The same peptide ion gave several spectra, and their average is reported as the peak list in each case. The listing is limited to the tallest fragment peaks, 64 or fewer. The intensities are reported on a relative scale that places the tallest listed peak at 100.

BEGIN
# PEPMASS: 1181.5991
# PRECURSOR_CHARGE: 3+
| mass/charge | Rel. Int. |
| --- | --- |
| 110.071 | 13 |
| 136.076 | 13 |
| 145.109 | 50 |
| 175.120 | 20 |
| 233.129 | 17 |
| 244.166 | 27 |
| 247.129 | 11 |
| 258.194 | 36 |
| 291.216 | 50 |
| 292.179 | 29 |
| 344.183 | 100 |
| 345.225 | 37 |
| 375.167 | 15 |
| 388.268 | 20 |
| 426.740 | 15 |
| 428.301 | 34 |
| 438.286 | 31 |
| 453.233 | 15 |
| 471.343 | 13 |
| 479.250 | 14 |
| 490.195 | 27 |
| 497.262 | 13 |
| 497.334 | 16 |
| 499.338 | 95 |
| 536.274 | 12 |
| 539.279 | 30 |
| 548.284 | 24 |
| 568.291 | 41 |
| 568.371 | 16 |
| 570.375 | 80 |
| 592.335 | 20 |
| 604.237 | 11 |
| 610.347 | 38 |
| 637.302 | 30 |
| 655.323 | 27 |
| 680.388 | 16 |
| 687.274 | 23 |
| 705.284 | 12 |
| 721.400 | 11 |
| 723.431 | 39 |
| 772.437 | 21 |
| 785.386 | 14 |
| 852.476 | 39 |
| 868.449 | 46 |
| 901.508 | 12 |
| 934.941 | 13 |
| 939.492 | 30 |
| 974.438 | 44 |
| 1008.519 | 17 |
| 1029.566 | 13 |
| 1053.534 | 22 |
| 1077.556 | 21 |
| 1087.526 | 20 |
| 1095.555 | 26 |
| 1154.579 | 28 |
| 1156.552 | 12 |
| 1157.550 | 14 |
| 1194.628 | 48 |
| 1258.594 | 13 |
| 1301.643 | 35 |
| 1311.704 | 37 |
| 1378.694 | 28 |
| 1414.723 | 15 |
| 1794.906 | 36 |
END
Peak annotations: 291.216 = y1 +K(itraq4), 438.286 = y2 +F, 680.388 = y4 +NQ, 868.449 = y6 +GM, 1053.534 = y8 +NA, 1154.579 = y9 +T, 1301.643 = y10 +F, 1414.723 = y11 +L, 497.262 = b3 +(itraq4)-NHT, 610.347 = b4 +I, 723.431 = b5 +I, 852.476 = b6 +E, 426.740 = b6²⁺, 1311.704 = b11, 479.250 = b3-H2O, 592.335 = b4-H2O, 1095.555 = b9-H2O, 548.284 = b9-H2O²⁺, 1194.628 = b10-H2O, 375.167 = internal PYN, 490.195 = internal PYND, 604.237 = internal PYNDN, 705.284 = internal PYNDNT, 110.071 = immonium H, 136.076 = immonium Y, 145.109 = whole tag
Peptide call: (itraq4)-NHTIIESSSVVPYNDNTLLFTNAGMNQFK(itraq4)
Estimated probability: 99%
Alternative assignments: -
Calculated mass: 3541.7755 Da; Share of listed intensity explained: 40%; Bonds covered: 13 of 28

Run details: organism=Plasmodium falciparum. Acquired with HCD fragmentation.